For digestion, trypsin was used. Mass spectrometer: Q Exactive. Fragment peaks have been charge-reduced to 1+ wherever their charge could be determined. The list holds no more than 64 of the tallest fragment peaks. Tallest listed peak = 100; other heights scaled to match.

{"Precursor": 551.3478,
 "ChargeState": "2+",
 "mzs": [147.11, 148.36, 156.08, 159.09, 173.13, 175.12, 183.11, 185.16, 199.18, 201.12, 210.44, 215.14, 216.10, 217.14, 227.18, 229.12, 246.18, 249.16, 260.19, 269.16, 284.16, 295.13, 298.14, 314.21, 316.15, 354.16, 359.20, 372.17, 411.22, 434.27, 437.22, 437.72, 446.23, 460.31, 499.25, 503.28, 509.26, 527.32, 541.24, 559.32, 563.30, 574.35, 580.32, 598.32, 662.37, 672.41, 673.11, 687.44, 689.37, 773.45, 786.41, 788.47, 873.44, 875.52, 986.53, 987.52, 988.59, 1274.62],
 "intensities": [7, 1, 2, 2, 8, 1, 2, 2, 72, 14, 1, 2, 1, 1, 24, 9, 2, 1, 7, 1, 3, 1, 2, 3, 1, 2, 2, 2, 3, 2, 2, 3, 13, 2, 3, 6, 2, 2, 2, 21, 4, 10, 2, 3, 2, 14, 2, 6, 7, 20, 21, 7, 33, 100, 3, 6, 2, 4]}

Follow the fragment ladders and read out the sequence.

The uncharged mass of the precursor at m/z 551.3478 (2+) is 1100.681 Da.

In the y series, reading runs from the C-terminus and begins at water plus a proton (19.018):
y1 147.11: +128.09 = K
y2 260.19: +113.08 = L/I
y4 460.31: +200.12 = a mass that would fit L/I + S, or T + V
y5 574.35: +114.04 = N
y6 687.44: +113.09 = L/I
y8 875.52: +188.08 = a mass that would fit G + M, or S + T
y9 988.59: +113.07 = L/I
Mass difference, last y ion to MH+: 113.10 = L/I

Start at 1.007 (a proton) and follow the b series from the N-terminus:
b2 227.18: +226.17 = possibly L/I + L/I
b3 314.21: +87.03 = S

Joining the ladders at b 314.21 and y 687.44: 101.05 = T

The steps fix LLSTLN<gap 200.12>LK, where a mass stands for residues that they leave open. Read L as L or I.

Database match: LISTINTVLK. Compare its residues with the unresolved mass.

200.12 = TV (calculated 200.116)
Total: 1100.681 Da calculated, 1100.681 Da from the precursor.

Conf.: 99%
Labelled peaks: y1 at 147.11 | IS-CO internal at 173.13 | IS-H2O internal at 183.11 | a2 at 199.18 | IS internal at 201.12 | TI internal at 215.14 | NT internal at 216.10 | b2 at 227.18 | y2 at 260.19 | b3 at 314.21 | y4 at 460.31 | y5 at 574.35 | y6 at 687.44 | y8 at 875.52 | y9 at 988.59